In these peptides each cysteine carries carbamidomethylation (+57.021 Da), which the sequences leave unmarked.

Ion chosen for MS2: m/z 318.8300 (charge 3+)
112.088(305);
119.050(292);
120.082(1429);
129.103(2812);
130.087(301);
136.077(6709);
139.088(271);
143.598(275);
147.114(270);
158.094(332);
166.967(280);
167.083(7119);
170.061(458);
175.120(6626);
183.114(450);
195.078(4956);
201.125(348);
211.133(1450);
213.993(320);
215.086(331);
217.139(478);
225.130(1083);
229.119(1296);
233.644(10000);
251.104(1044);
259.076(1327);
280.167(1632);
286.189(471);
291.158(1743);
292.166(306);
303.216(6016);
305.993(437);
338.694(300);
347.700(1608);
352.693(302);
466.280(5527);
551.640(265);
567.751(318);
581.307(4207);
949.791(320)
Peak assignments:
175.120	y1 +R
303.216	y2 +K
466.280	y3 +Y
233.644	y3^2
581.307	y4 +D
291.158	y4^2
347.700	y5^2 +L
158.094	y1-NH3
286.189	y2-NH3
143.598	y2-NH3^2
225.130	y3-NH3^2
338.694	y5-H2O^2
201.125	int. LD-CO
229.119	int. LD
292.166	int. YK
112.088	imm R-NH3
136.077	imm Y
Candidates, best first:
  EMLDYKR	near certain, 99%
Mods: none
Formula: C41H67N11O13S
Mass error: +4.3 ppm
Bonds covered: 5 of 6
Protein match: UBX domain-containing protein 4 (UBXN4, Q92575)
Position in protein: 234-240
Observed mass: 953.468 Da
Order taken from the database: E1-M2

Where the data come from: organism=Homo sapiens. The proteins had been digested by trypsin. Fragmented using HCD.